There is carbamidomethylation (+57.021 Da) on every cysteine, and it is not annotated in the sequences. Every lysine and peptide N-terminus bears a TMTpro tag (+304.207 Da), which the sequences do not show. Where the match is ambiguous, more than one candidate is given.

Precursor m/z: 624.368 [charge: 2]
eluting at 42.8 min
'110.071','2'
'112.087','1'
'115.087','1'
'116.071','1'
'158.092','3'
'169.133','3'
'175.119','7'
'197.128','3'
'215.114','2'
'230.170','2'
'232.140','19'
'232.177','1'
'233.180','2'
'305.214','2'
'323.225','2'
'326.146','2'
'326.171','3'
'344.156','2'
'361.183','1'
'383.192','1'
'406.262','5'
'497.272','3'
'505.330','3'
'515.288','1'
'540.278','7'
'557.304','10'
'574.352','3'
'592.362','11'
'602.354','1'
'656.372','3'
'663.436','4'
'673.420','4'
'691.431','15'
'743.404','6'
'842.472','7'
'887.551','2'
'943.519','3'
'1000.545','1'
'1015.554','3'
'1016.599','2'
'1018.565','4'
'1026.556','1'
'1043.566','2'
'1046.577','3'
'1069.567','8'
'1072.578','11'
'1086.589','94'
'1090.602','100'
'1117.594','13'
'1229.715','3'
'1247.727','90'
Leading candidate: TVSVPVEGR
Est. probability: 99%
PTMs: only the fixed ones; Chemical formula: C48[13C]7H95N13[15N]2O17; Calculated mass: 1246.7206 Da; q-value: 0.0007; Observed mass: 1246.721 Da
Peak annotations:
'110.071','2' [unknown]
'112.087','1' [imm. R-NH3]
'115.087','1' [unknown]
'116.071','1' [unknown]
'158.092','3' [y1-NH3]
'169.133','3' [unknown]
'175.119','7' [y1]
'197.128','3' [unknown]
'215.114','2' [y2-NH3]
'230.170','2' [unknown]
'232.140','19' [y2]
'232.177','1' [unknown]
'233.180','2' [unknown]
'305.214','2' [whole tag]
'323.225','2' [unknown]
'326.146','2' [unknown]
'326.171','3' [int(PVE)]
'344.156','2' [y3-NH3]
'361.183','1' [y3]
'383.192','1' [int(PVEG)]
'406.262','5' [b1]
'497.272','3' [unknown]
'505.330','3' [b2]
'515.288','1' [unknown]
'540.278','7' [y5-NH3]
'557.304','10' [y5]
'574.352','3' [b3-H2O]
'592.362','11' [b3]
'602.354','1' [unknown]
'656.372','3' [y6]
'663.436','4' [a4]
'673.420','4' [b4-H2O]
'691.431','15' [b4]
'743.404','6' [y7]
'842.472','7' [y8]
'887.551','2' [b6]
'943.519','3' [unknown]
'1000.545','1' [unknown]
'1015.554','3' [unknown]
'1016.599','2' [b7]
'1018.565','4' [unknown]
'1026.556','1' [unknown]
'1043.566','2' [unknown]
'1046.577','3' [unknown]
'1069.567','8' [unknown]
'1072.578','11' [unknown]
'1086.589','94' [unknown]
'1090.602','100' [unknown]
'1117.594','13' [unknown]
'1229.715','3' [unknown]
'1247.727','90' [parent]

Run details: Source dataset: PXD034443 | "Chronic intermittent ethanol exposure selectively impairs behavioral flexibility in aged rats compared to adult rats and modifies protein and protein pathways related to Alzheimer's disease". Sample species: Rattus norvegicus. Sample details: material: hippocampus; time: aged (70 weeks old at start); tmt mix: ethanol gavage and water gavage rats; fraction: 21. The peptides result from digestion with trypsin. Instrument used: Q Exactive HF.